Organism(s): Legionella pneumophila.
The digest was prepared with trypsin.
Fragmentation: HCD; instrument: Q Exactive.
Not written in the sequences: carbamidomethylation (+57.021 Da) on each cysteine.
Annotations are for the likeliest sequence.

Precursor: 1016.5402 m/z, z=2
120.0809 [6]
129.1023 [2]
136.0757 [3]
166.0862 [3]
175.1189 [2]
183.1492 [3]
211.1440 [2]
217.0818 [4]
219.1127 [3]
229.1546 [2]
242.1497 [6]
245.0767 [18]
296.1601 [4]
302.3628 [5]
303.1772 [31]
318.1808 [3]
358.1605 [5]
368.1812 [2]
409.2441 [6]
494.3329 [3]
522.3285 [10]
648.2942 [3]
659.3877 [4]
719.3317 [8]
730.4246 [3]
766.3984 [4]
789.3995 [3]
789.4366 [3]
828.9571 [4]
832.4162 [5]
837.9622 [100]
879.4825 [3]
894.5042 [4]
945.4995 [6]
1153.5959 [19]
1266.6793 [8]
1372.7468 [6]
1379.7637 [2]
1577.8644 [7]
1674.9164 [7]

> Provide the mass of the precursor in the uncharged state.
Take the m/z, subtract 1.00728, multiply what remains by 2, and you get 2031.066 Da.

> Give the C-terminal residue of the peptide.
That is arginine (R).

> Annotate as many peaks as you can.
175.1189,y1
183.1492,internal IP-CO
211.1440,internal IP
217.0818,a2
245.0767,b2
296.1601,internal PPT
303.1772,y2
358.1605,b3
409.2441,internal IPPT
522.3285,internal PPTLI
648.2942,y5
659.3877,internal PPTLIH
719.3317,y6
766.3984,b7
789.4366,y14++
828.9571,y15-H2O++
832.4162,y7
837.9622,y15++
879.4825,b8
894.5042,y16++
945.4995,y8
1153.5959,y10
1266.6793,y11
1379.7637,y12
1577.8644,y14
1674.9164,y15

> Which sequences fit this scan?
1. DEIPPTLIHALIATEDQR	99%

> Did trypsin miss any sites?
Zero.